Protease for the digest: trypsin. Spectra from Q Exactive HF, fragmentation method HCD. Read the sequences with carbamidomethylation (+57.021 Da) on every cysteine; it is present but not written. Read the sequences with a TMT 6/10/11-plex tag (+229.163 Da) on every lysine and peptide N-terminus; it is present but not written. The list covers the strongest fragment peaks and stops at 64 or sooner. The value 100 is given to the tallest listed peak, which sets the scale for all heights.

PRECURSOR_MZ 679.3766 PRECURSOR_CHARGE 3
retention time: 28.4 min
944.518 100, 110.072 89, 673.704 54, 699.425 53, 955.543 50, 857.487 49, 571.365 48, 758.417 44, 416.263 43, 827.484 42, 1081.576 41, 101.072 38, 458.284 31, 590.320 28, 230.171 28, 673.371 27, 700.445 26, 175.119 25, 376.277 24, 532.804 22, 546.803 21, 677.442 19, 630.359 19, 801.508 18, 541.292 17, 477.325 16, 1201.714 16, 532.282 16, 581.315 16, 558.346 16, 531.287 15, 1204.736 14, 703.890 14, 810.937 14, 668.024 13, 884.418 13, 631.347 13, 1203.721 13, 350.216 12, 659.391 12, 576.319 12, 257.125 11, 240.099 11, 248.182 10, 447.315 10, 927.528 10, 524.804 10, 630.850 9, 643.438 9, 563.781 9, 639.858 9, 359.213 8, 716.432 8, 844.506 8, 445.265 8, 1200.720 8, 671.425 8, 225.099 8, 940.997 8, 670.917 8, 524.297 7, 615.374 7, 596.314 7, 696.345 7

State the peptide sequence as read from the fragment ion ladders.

The precursor sits at m/z 679.3766 with charge 3+, so the neutral mass is 2035.108 Da.

Beginning at water plus a proton (19.018), read the y ions from the C-terminus:
y1 175.119: +156.101 = R
y3 416.263: +241.144 = possibly L/I + Q (order not shown)
y4 531.287: +115.024 = D
y5 630.359: +99.072 = V
y6 758.417: +128.058 = Q
y7 857.487: +99.070 = V
y8 944.518: +87.031 = S
y9 1081.576: +137.058 = H
Beyond the last y ion, up to the whole peptide (MH+): 954.54 = an open gap

b series, read from the N-terminus, beginning at a proton (1.007):
b1 359.213: +358.206 = E with the terminal +229.16
b2 458.284: +99.071 = V
b3 571.365: +113.081 = L/I
b4 699.425: +128.060 = Q
b5 827.484: +128.059 = Q
b6 955.543: +128.059 = Q

Combined: EVLQQQHSVQVD[241.144 Da]R. These steps give only the mass of each gap. Leu and Ile weigh the same, so both are written L.

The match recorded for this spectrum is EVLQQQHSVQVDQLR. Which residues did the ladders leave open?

Gap 241.144 -> QL (241.143)
Whole peptide: calculated 2035.101 Da, measured 2035.108.

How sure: firm
Ion assignments: 944.518 y8; 110.072 imm H; 673.704 precursor-NH3^3; 699.425 b4; 955.543 b6; 857.487 y7; 571.365 b3; 758.417 y6; 416.263 y3; 827.484 b5; 1081.576 y9; 101.072 imm Q; 458.284 b2; 590.320 b8^2; 230.171 tag ion; 673.371 precursor-H2O^3; 175.119 y1; 546.803 b7^2; 630.359 y5; 541.292 y9^2; 532.282 y9-H2O^2; 581.315 b8-H2O^2; 531.287 y4; 703.890 b10^2; 810.937 b12^2; 631.347 b9-NH3^2; 257.125 int QQ; 630.850 b9-H2O^2; 639.858 b9^2; 359.213 b1; 225.099 int HS; 596.314 y10-H2O^2
Probable second peptide in the scan: GSAITGPVAK [z=2] - 376.277 y1; 445.265 b3; 447.315 y2; 558.346 b4; 643.438 y4; 659.391 b5; 801.508 y6